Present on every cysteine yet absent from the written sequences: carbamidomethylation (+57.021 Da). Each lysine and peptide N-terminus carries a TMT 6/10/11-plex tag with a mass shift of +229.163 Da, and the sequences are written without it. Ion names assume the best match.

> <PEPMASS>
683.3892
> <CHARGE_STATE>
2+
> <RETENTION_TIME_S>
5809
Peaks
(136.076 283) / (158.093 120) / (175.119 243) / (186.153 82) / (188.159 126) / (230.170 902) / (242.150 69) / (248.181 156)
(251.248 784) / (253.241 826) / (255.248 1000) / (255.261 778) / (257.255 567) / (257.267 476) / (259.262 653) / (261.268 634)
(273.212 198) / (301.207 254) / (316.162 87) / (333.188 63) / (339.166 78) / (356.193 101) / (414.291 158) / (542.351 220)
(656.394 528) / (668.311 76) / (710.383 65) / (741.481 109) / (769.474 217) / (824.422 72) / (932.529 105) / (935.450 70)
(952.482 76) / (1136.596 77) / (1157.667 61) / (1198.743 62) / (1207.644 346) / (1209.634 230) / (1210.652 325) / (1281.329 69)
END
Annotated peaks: 136.076 [immonium Y], 158.093 [y1-17], 175.119 [y1], 230.170 [cleaved tag], 273.212 [a1], 301.207 [b1], 316.162 [y3-17], 333.188 [y3], 356.193 [int LQN], 414.291 [b2], 542.351 [b3], 656.394 [b4], 710.383 [y6], 741.481 [a5], 769.474 [b5], 824.422 [y7], 932.529 [b6], 935.450 [y8-17], 952.482 [y8]
Peptide candidates:
1. ALQNLYTGTR (prob. 0.99)
Modifications: only the fixed ones
Formula: C57[13C]4H101N16[15N]O18
Calculated mass: 1364.7615 Da
Share of listed intensity explained: 34%
Backbone bonds with an ion: 8 of 9
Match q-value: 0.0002
Protein match: Mab-21-like HhH/H2TH-like domain-containing protein (MGAL_10B012060, A0A8B6H2G5)
Residues whose order the peaks leave open: G8-T9

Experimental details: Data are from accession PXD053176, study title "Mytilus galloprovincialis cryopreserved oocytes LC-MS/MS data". Sample: Mytilus galloprovincialis. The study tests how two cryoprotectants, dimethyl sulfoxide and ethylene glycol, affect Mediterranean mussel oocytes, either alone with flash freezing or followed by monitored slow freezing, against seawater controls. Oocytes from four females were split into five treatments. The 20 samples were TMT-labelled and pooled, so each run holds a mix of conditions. Sample details: material: oocytes; multiplexed conditions: seawater control, DMSO 1.5 M, ethylene glycol 1.5 M, each cryoprotectant with flash freezing or monitored slow freezing; fraction: 6. The protein sample was treated with trypsin for digestion. The instrument in this experiment was LTQ Orbitrap Elite.